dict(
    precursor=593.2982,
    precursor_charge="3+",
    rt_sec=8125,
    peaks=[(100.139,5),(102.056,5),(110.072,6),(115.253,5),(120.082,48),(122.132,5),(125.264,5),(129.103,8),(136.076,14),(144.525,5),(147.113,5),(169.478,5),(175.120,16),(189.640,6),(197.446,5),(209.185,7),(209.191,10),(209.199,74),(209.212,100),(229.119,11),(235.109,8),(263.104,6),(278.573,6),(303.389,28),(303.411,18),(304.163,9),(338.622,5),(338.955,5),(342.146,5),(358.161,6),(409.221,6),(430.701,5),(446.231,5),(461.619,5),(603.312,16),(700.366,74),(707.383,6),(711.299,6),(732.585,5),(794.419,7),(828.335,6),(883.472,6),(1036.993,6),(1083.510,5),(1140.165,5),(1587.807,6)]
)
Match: LDEMVEFTLPGLEER (0.90)
Modifications: none; Chemical formula: C78H124N18O27S; Error: +6.9 ppm; Bond coverage: 6 of 14; Protein match: ATPase family AAA domain-containing protein 3A homolog (bor, Q9VEX6); Organism: Drosophila melanogaster; Stretches of unproven order: L1-D2, M4-L9, G11-E13
Assignments:
175.120  y1
304.163  y2
603.312  y5
700.366  y6
229.119  b2
358.161  b3
102.056  imm E
120.082  imm F

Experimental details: The material is from Drosophila melanogaster. The protease used was trypsin. Fragmentation = HCD.